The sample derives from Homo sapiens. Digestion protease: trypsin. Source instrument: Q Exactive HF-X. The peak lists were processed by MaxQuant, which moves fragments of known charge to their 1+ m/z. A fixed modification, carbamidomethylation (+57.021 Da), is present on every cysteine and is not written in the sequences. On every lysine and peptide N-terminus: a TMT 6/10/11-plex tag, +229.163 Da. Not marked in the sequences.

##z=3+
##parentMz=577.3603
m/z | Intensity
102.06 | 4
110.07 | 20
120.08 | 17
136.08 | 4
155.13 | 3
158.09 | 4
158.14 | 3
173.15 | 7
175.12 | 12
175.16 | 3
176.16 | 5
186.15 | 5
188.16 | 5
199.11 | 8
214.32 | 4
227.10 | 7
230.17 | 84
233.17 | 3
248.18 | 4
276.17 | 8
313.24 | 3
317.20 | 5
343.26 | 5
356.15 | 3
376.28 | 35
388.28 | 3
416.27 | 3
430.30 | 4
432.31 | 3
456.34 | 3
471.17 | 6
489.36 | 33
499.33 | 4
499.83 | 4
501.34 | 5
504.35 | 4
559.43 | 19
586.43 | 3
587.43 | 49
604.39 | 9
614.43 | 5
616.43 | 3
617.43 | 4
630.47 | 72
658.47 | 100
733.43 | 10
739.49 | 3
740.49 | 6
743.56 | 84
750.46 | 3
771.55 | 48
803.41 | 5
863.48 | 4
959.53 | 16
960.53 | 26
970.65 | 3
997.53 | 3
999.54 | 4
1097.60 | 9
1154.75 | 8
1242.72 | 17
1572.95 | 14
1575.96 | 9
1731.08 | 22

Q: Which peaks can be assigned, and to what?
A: y1 +K (376.28); y2 +L (489.36); y3 +D (604.39); y4 +E (733.43); y6 +PE (959.53); b1 +K (587.43); b2 +A (658.47); b3 +I (771.55); b5^2+ +PE (499.33); a1 (559.43); a2 (630.47); a3 (743.56); internal PE-CO (199.11); internal PE (227.10); internal PEE (356.15); internal PEED (471.17); immonium E (102.06); whole tag (230.17); b5^2+ M+1 (499.83)

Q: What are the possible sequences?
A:
  KAIPEEDLK | 0.99

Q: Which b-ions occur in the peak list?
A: b1, b2, b3 and b5.